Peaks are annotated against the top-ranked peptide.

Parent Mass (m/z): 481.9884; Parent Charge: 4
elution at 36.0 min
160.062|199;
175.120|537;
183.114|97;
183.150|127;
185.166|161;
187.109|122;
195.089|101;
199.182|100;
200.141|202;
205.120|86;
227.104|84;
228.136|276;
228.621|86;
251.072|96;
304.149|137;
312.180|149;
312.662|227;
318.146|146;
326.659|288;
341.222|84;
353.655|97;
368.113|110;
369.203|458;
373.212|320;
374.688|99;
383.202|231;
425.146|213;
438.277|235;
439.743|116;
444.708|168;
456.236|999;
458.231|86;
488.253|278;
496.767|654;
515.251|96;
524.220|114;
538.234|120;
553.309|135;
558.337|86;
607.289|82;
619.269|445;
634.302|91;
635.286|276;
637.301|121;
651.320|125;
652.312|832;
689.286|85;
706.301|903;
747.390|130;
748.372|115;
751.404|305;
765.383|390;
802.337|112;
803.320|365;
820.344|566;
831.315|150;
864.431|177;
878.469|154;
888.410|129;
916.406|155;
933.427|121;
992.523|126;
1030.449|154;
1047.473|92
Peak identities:
* 175.120 = y1 +R
* 312.180 = y2 +H
* 369.203 = y3 +G
* 456.236 = y4 +S
* 228.621 = y4++
* 619.269 = y5 +M(diox)
* 706.301 = y6 +S
* 353.655 = y6++
* 820.344 = y7 +N
* 933.427 = y8 +I
* 1047.473 = y9 +N
* 458.231 = b4
* 515.251 = b5 +G
* 652.312 = b6 +H
* 326.659 = b6++
* 383.202 = b7++ +I
* 439.743 = b8++ +I
* 992.523 = b9 +N
* 496.767 = b9++
* 553.309 = b10++ +I
* 802.337 = y7-H2O
* 803.320 = y7-NH3
* 916.406 = y8-NH3
* 1030.449 = y9-NH3
* 634.302 = b6-H2O
* 635.286 = b6-NH3
* 318.146 = b6-NH3++
* 747.390 = b7-H2O
* 748.372 = b7-NH3
* 374.688 = b7-NH3++
* 488.253 = b9-NH3++
* 195.089 = internal GH
* 200.141 = internal IN-CO
* 228.136 = internal IN
* 251.072 = internal SM(diox)
* 341.222 = internal IIN
* 425.146 = internal DDGH
ID: KVDDGHIININSM(diox)SGHR
Est. probability: 90%
Formula: C78H129N27O28S | Share of listed intensity explained: 70% | Measured neutral mass: 1923.924 Da | Order not shown by the fragments: K1-D4

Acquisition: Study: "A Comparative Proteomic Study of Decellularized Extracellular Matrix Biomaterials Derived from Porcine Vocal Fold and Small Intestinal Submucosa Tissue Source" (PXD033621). The analysed material came from Sus scrofa. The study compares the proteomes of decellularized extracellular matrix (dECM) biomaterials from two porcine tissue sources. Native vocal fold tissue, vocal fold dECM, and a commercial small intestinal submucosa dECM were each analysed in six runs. Recorded for this sample: material: small intestinal submucosa; treatment: decellularized (commercial). Digestion of the proteins employed trypsin. Data were collected on Orbitrap Fusion.